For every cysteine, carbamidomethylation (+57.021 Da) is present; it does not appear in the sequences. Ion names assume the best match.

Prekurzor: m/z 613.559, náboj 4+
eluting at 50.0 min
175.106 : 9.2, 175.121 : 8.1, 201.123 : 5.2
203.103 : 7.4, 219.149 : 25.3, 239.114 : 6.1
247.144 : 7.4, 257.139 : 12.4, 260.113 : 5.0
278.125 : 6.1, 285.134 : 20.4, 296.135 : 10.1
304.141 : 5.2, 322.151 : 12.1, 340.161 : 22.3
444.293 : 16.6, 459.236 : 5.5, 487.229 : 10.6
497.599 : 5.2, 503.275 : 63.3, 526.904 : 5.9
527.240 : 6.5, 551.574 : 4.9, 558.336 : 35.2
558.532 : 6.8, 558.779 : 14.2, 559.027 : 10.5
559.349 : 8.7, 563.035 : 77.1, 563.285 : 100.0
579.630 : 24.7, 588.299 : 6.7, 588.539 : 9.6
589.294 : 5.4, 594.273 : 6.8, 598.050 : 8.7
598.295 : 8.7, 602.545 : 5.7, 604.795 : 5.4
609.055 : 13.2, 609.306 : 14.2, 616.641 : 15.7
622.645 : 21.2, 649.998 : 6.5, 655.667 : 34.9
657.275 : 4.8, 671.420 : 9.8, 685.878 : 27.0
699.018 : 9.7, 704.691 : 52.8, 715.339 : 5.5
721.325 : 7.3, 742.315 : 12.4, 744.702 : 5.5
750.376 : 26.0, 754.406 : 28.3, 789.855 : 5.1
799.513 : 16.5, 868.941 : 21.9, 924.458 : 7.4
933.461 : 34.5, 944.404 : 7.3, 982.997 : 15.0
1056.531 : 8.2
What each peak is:
a2	175.106
y1	175.121
b2	203.103
FV-CO internal	219.149
TH internal	239.114
FV internal	247.144
HF-CO internal	257.139
HF internal	285.134
b3-H2O	322.151
b3	340.161
y4	444.293
a4	459.236
b4	487.229
y13³⁺	503.275
b15³⁺	551.574
y5	558.336
y20⁴⁺	563.035
y20⁴⁺ 13C	563.285
y16³⁺	579.630
y21⁴⁺	588.299
b16³⁺	594.273
parent-H2O⁴⁺	609.055
parent-NH3⁴⁺	609.306
y17³⁺	622.645
y18³⁺	655.667
y6	671.420
y12²⁺	685.878
y19³⁺	704.691
b6	715.339
y20³⁺	750.376
y13²⁺	754.406
y7	799.513
y16²⁺	868.941
y17-H2O²⁺	924.458
y17²⁺	933.461
b9	944.404
y18²⁺	982.997
y19²⁺	1056.531
Match: TTHFVEGGDHGNREDKINGLVR 99%
Elemental formula: C103H163N35O35 | Matched intensity: 81% | Backbone bonds with an ion: 13 of 21 | Protein match: Large ribosomal subunit protein uL30 (NEMVEDRAFT_v1g245394, A7SHY5) | Residues: 221-242 | Observed mass: 2450.207 Da

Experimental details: In terms of species, the sample is from Nematostella vectensis. The enzyme used for digestion was trypsin. For these measurements the instrument was Q Exactive and fragmentation was done by HCD.